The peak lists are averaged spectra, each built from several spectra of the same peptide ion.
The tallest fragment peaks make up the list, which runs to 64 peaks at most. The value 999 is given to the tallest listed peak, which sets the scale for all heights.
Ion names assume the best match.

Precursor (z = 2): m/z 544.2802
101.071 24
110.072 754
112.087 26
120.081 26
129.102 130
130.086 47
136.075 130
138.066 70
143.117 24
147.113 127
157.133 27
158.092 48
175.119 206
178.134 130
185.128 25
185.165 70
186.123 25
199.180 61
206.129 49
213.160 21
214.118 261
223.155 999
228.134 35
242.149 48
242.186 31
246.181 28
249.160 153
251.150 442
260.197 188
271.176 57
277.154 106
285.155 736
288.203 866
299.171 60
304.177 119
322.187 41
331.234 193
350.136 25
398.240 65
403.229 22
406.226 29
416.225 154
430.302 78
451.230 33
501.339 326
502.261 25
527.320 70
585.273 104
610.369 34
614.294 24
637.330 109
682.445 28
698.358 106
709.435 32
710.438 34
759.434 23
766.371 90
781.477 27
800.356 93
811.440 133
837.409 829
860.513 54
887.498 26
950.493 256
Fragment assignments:
immonium H: 110.072
immonium R-NH3: 112.087
immonium Y: 136.075
int(IA-CO): 157.133
y1-NH3: 158.092
y1: 175.119
int(IA): 185.128
a2: 223.155
b2: 251.150
y2-NH3: 271.176
y2: 288.203
b3-H2O: 304.177
b3: 322.187
int(YAD): 350.136
y3: 403.229
b4: 451.230
b5: 614.294
y5: 637.330
y6: 766.371
b7: 800.356
y7: 837.409
y8: 950.493
Potential peptides:
* HIAEYADLR | very high, 99%
Modifications: none | Calculated monoisotopic mass: 1086.5458 Da | Matched intensity: 57% | Protein: Anaerobic glycerol-3-phosphate dehydrogenase subunit A (glpA, P0A9C0) | Stretches of unproven order: none

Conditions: Species sampled: Escherichia coli. Fragmentation by HCD.